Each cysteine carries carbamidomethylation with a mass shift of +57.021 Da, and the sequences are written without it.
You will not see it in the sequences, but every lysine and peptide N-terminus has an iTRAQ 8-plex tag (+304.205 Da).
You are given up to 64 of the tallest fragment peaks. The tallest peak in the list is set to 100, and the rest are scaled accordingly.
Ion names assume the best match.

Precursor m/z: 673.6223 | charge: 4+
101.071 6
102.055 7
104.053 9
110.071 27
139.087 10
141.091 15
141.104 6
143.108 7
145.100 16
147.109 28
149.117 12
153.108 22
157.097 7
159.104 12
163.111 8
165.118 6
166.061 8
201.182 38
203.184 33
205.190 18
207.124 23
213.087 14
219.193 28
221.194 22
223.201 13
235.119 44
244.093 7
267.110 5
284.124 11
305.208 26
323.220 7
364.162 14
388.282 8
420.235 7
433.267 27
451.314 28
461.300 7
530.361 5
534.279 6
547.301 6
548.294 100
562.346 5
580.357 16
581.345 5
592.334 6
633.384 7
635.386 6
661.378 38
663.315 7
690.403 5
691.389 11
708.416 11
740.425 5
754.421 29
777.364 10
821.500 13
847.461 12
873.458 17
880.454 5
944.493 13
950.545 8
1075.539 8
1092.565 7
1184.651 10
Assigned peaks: 451.31 [y1] | 580.36 [y2] | 708.42 [y3] | 821.50 [y4] | 950.55 [y5] | 1184.65 [y7] | 433.27 [b1] | 548.29 [b2] | 661.38 [b3] | 873.46 [b5] | 944.49 [b6] | 1075.54 [b7] | 754.42 [b8(2+)] | 562.35 [y2-H2O] | 690.40 [y3-H2O] | 691.39 [y3-NH3] | 740.43 [b4-H2O] | 633.38 [a3] | 207.12 [int PH-CO] | 213.09 [int PD] | 235.12 [int PH] | 267.11 [int HE] | 284.12 [int PDA] | 364.16 [int PHE] | 530.36 [int KP] | 635.39 [int AMK] | 847.46 [int PDAMK] | 101.07 [Imm-Q] | 102.06 [Imm-E] | 104.05 [Imm-M] | 110.07 [Imm-H] | 305.21 [whole tag]
Best match: QDLPDAMKPHEIQEK
Match confidence: 99%
Modifications: only the fixed ones | Elemental formula: C97[13C]21H195N30[15N]3O35S | Matched intensity: 59% | Observed mass: 2690.460 Da | Residues whose order the peaks leave open: P4-D5, P9-H10

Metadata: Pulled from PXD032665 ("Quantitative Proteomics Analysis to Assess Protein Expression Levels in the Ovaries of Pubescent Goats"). The sample was taken from Capra hircus. Conditions of this sample: strain: Anhui white goat; material: ovary; itraq mix: prepubertal and pubertal ovaries. Digestion was done with trypsin. Measurements were performed with Q Exactive HF as the instrument.